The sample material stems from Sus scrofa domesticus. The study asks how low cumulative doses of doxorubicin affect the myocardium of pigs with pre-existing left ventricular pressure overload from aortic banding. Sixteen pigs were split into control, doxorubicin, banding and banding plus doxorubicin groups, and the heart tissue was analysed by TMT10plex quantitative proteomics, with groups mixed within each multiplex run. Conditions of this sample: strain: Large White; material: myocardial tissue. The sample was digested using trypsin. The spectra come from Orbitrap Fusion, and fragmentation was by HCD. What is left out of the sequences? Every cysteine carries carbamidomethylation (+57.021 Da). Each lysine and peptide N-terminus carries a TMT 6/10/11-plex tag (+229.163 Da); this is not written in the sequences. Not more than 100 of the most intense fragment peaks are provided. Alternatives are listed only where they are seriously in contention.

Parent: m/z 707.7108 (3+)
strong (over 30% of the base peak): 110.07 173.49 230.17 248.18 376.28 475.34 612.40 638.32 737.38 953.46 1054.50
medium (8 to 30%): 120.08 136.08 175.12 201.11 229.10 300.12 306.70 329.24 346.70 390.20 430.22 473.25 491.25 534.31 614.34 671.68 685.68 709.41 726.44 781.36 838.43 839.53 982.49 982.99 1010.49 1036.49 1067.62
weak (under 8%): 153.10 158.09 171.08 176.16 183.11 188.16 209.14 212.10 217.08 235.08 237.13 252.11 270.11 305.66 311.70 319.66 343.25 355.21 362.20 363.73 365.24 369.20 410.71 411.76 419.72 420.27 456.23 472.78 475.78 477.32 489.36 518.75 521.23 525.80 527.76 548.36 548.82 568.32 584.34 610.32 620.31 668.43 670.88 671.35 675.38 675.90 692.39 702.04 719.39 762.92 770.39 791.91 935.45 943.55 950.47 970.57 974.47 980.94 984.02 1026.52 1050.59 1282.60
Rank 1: CTFVTDTPMLNHVK
Confidence: 0.99
Modified residues: only the fixed ones; Chemical formula: C88[13C]8H155N21[15N]2O26S2; Calculated monoisotopic mass: 2120.1164 Da; Precursor error: -2.8 ppm; Matched intensity: 62%; Bonds covered: 13 of 13; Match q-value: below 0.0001; Order taken from the database: none
Annotation: y1 at 376.28; y2 at 475.34; intact tag at 230.17; b6 at 953.46; b3 at 638.32; b4 at 737.38; immonium H at 110.07; y3 at 612.40; b7 at 1054.50; y4 at 726.44; y3^2 at 306.70; b7-H2O at 1036.49; b1 at 390.20; y5 at 839.53; b5 at 838.43; b2 at 491.25; immonium F at 120.08; y4-NH3 at 709.41; y7^2 at 534.31; internal PM-CO at 201.11; internal PM at 229.10; y7 at 1067.62; internal NH at 252.11; a3 at 610.32; y6 at 970.57; b9 at 1282.60; y4-NH3^2 at 355.21; y7-NH3^2 at 525.80; a1 at 362.20; internal HV-CO at 209.14; internal TD at 217.08; y4^2 at 363.73; precursor-NH3^3 at 702.04; y7-NH3 at 1050.59; internal HV at 237.13; b6-H2O at 935.45; a7 at 1026.52; y5-NH3^2 at 411.76; internal PMLN at 456.23; y5^2 at 420.27